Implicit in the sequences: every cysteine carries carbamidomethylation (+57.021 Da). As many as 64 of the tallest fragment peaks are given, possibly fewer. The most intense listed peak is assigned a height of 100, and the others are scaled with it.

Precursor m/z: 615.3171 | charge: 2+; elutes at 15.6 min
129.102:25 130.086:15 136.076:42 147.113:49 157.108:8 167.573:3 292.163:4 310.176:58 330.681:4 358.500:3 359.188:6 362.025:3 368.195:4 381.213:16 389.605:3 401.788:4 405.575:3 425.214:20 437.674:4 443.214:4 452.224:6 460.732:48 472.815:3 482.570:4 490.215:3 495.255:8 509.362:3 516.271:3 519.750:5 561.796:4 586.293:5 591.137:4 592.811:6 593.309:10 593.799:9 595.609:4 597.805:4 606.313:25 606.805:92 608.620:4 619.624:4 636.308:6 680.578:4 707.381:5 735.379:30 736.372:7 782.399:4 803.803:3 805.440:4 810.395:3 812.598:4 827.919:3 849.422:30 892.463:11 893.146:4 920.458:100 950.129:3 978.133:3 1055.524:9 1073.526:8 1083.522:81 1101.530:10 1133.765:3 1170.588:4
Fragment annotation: 147.113 y1, 310.176 y2, 381.213 y3, 495.255 y4, 782.399 y7, 1073.526 y9, 636.308 b5, 735.379 b6, 368.195 b6++, 849.422 b7, 425.214 b7++, 920.458 b8, 460.732 b8++, 1083.522 b9, 129.102 y1-H2O, 130.086 y1-NH3, 292.163 y2-H2O, 1055.524 y9-H2O, 359.188 b6-H2O++, 452.224 b8-NH3++, 707.381 a6, 892.463 a8, 606.313 precursor-H2O++, 606.805 precursor-NH3++, 136.076 Imm-Y
Putative peptide: RYQSTVNAYK
Confidence: 99%
Modifications: none
Precursor mass error: -0.3 ppm
Share of listed intensity explained: 81%
Cleavages seen: 7 of 9
Neutral mass: 1228.620 Da
Residues the ladder does not order: Y2-Q3, S4-T5

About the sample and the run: Conditions of this sample: run type: standard. Dissociation method: HCD. Sample: chemically synthesised peptides.